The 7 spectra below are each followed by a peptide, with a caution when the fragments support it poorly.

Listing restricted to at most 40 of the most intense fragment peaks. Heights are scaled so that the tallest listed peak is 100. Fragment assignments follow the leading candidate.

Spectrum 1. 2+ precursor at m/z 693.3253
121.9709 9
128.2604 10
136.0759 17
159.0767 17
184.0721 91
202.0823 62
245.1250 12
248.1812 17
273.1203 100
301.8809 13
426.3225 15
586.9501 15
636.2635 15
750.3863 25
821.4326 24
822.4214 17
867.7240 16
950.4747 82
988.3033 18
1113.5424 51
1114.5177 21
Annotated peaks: Y immonium 136.0759 | b2-H2O 184.0721 | b2 202.0823 | a3 245.1250 | b3 273.1203 | b6 636.2635 | y6 750.3863 | y7 821.4326 | y8 950.4747 | y9 1113.5424
Shortlist:
#1 [Carbamyl]-SAAYEALMEMVK	low

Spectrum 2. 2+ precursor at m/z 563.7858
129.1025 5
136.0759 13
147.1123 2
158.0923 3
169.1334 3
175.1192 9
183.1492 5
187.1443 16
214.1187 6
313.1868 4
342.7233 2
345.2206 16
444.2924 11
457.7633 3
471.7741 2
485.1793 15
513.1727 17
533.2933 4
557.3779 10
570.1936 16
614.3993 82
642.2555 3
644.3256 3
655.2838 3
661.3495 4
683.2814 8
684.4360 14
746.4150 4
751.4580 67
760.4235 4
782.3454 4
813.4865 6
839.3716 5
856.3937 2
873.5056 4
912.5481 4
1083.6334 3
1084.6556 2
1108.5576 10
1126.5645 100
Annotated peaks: Y immonium 136.0759 | y1-NH3 158.0923 | y1 175.1192 | y3 345.2206 | y4 444.2924 | y8 2+ 457.7633 | a4 485.1793 | b4 513.1727 | y5 557.3779 | b5 570.1936 | y6 614.3993 | a6 655.2838 | b6 683.2814 | y7 751.4580 | b7 782.3454 | b8 839.3716 | prec 1126.5645
Shortlist:
#1 DN[Ammonia-loss]YHGLVGIR	medium

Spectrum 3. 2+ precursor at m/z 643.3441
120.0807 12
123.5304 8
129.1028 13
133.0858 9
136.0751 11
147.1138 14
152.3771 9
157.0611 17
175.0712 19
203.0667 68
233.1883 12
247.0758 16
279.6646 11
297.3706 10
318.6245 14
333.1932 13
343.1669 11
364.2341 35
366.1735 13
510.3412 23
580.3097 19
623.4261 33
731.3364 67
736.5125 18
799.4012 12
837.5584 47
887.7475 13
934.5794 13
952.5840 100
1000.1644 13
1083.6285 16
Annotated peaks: y1-H2O 129.1028 | y1 147.1138 | a2 175.0712 | b2 203.0667 | int. DM 247.0758 | int. LIH 364.2341 | y4 510.3412 | y5 623.4261 | y6 736.5125 | y7 837.5584 | y8-H2O 934.5794 | y8 952.5840 | y9 1083.6285
Shortlist:
#1 SDMDTLIHLLK	high
Mods: none | Precursor mass error: -0.9 ppm | Backbone bonds with an ion: 7 of 10 | Specificity: one end was not made by the enzyme | Stretches of unproven order: S1-D2, H8-L10

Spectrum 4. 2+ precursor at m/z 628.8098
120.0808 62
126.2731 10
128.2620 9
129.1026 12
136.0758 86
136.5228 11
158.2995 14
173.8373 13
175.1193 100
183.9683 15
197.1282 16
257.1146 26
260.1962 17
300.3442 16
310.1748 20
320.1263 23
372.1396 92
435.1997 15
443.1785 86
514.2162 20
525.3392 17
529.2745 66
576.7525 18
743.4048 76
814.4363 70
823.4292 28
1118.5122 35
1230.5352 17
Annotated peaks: y1 175.1193 | b2 257.1146 | b3 372.1396 | b4 443.1785 | b5 514.2162 | y4 529.2745 | y6 743.4048 | y7 814.4363
Shortlist:
#1 [Formyl]-DLDAALTPEQR	fairly high
Mods: formylation on the N-terminus | Precursor mass error: +0.5 ppm | Backbone bonds with an ion: 6 of 10 | Protein: Failed axon connections (LOC113495770, A0A7E5VQC0) | Protein positions: 142-152 | Stretches of unproven order: D1-L2, L6-T7, P8-Q10

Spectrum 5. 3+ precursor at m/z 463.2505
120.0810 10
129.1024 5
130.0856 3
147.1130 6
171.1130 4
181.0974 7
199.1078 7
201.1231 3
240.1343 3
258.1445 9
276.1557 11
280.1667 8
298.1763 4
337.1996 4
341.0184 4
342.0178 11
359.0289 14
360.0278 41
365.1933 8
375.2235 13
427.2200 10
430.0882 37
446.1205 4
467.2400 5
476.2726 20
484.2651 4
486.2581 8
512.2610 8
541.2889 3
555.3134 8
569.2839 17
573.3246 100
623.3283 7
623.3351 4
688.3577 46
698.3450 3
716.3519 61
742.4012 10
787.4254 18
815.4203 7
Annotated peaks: F immonium 120.0810 | y1-H2O 129.1024 | y1-NH3 130.0856 | y1 147.1130 | int. GI 171.1130 | int. PT-H2O 181.0974 | int. PT 199.1078 | int. TV 201.1231 | y2-H2O 258.1445 | y2 276.1557 | int. VPT-H2O 280.1667 | int. VPT 298.1763 | a4 337.1996 | b4 365.1933 | y3 375.2235 | int. PTVE 427.2200 | y4 476.2726 | a5 484.2651 | b5 512.2610 | a6 541.2889 | y5-H2O 555.3134 | b6 569.2839 | y5 573.3246 | a7 688.3577 | b7-H2O 698.3450 | b7 716.3519 | a8 787.4254 | b8 815.4203
Shortlist:
#1 GGIHFGFVPTVEK	medium
#2 GGLHFGFVPTVEK	very low

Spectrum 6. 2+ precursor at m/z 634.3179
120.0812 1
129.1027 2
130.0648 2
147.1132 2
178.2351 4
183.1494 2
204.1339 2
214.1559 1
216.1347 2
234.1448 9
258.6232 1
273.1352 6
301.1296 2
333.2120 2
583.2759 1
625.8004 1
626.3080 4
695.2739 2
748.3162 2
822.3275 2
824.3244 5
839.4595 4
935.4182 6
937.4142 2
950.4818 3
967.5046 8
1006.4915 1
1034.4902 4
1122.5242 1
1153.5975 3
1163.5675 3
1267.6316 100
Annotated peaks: y1-H2O 129.1027 | y1 147.1132 | y2-H2O 216.1347 | y2 234.1448 | a2 273.1352 | b2 301.1296 | y3 333.2120 | prec-NH3 2+ 625.8004 | b6 822.3275 | y7 839.4595 | b7 935.4182 | y8-NH3 950.4818 | y8 967.5046 | a8 1006.4915 | b8 1034.4902 | y9 1153.5975 | prec 1267.6316
Shortlist:
#1 NWQLEEIVSK and a sodium ion in place of a proton (+21.982 Da), position not fixed by the fragments	fairly high
Protein: RING-type E3 ubiquitin transferase (LOC113492044, A0A7E5VA21) | Protein positions: 65-74

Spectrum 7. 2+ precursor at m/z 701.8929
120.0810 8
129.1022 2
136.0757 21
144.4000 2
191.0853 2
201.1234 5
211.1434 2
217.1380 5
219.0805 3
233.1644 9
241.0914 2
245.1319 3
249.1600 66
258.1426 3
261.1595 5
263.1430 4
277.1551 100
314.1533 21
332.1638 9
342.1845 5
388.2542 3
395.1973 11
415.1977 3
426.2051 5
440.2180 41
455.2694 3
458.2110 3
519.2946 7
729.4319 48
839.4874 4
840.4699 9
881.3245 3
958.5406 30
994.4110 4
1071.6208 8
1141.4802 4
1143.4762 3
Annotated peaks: y1-H2O 129.1022 | b2 201.1234 | y2-NH3 258.1426 | b3-H2O 314.1533 | b3 332.1638 | int. PLM 342.1845 | y3 388.2542 | int. PLML 455.2694 | y4 519.2946 | y6 729.4319 | y7-NH3 840.4699 | y8 958.5406 | y9 1071.6208
Shortlist:
#1 LSMITQPLMLQK	high
Mods: none | Precursor mass error: -0.8 ppm | Backbone bonds with an ion: 6 of 11 | Protein: Extended synaptotagmin-2-A isoform X1 (LOC113492714, A0A7E5VCV0) | Protein positions: 543-554 | Specificity: one end was not made by the enzyme | Stretches of unproven order: L1-S2, T5-Q6, P7-L8, L10-K12

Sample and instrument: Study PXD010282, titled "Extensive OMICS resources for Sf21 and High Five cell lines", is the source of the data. Species listed for the study: Spodoptera frugiperda and Trichoplusia ni. Proteogenomic resource study building genome assemblies and gene predictions for the insect cell lines Sf21 (Spodoptera frugiperda) and High Five (Trichoplusia ni). Deep proteomes of each cell line were acquired to validate predicted genes; there is no experimental treatment. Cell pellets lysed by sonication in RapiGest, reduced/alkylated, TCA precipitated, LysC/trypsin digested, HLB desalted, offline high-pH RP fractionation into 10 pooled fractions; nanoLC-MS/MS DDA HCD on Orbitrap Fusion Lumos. Peptides were produced with trypsin as the protease. Fragment m/z values are singly charged equivalents where a charge could be assigned, and as recorded otherwise.